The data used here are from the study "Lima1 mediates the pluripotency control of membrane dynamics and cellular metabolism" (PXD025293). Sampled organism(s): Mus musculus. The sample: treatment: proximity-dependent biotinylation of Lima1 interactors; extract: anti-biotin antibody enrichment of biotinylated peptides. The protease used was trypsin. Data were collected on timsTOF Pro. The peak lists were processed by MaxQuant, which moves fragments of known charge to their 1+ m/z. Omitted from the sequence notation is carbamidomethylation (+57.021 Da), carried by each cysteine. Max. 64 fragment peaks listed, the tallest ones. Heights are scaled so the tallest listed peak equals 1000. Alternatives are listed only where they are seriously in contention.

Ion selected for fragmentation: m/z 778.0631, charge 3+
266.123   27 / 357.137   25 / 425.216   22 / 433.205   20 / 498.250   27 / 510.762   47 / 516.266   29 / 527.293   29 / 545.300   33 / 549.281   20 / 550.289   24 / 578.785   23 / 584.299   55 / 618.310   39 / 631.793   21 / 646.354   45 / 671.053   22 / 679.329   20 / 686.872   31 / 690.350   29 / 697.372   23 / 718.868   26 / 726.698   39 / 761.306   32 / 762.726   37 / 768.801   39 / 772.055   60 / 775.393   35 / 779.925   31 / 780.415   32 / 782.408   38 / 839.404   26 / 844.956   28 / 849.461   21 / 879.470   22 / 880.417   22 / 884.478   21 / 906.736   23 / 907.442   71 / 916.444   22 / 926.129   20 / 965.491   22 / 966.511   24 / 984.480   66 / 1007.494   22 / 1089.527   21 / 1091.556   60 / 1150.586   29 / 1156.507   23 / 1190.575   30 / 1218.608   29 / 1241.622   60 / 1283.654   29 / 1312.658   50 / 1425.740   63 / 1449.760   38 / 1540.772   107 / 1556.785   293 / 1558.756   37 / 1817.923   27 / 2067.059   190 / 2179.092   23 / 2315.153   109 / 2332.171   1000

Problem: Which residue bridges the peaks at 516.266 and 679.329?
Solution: The gap comes to 163.063. The residue that fits is tyrosine (Y), residue mass 163.063.

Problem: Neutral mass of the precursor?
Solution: Neutral mass: 2331.167 Da; formula: (m/z − 1.00728) × 3.

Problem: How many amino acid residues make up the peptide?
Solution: Number of residues: 20.

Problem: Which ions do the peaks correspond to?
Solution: precursor = 2332.171, y18 = 2067.059, y14 = 1540.772, b7 = 907.442, y8 = 984.480, y13 = 1425.740, y11 = 1241.622, precursor-H2O^3 = 772.055, b9 = 1091.556, y10-NH3^2 = 584.299, y12 = 1312.658, b8^2 = 510.762, y5 = 646.354, b11^2 = 618.310, b14^2 = 775.393, y4 = 545.300, b4 = 516.266, b11-NH3 = 1218.608, y4-H2O = 527.293, b2 = 266.123, b4-H2O = 498.250, y7-NH3 = 880.417, y17^2 = 965.491, y9^2 = 549.281, b5 = 679.329

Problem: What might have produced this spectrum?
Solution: HQHLYLDLAGSLSNHTELQR, very high, 99%

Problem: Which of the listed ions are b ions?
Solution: b2, b4, b5, b7, b8, b9, b11 and b14.

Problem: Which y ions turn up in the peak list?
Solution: y4, y5, y8, y9, y11, y12, y13, y14, y17 and y18.

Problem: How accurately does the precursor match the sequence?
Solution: Compared with the calculated m/z (778.0646), the error amounts to -1.9 ppm.